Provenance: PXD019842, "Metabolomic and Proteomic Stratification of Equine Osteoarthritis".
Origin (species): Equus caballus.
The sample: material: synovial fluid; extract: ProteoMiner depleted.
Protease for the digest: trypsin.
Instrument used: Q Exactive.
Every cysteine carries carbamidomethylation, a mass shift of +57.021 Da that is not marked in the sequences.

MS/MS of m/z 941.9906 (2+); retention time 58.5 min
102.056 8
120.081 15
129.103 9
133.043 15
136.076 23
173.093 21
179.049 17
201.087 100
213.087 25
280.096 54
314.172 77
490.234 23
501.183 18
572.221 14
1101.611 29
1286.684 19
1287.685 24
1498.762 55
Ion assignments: [(179.049, "y1 +C"), (280.096, "y2 +T"), (490.234, "y4 +PI"), (1101.611, "y10"), (1286.684, "y12 +GQ"), (1498.762, "y14 +PD"), (201.087, "b2 +AE"), (314.172, "b3 +L"), (173.093, "a2"), (213.087, "int. PD"), (102.056, "imm E"), (133.043, "imm C(cam)"), (1287.685, "y12 iso1")]
Interpretation: AELAPDGQGATLRIPITC (probable, 90%)
Calculated mass: 1881.9618 Da
Precursor mass error: +2.5 ppm
Intensity explained: 85%
Bonds covered: 8 of 17
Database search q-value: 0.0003
Cleavage: one end was not made by the enzyme
Residues the ladder does not order: A1-E2, P5-D6, G7-Q8, G9-I14, P15-I16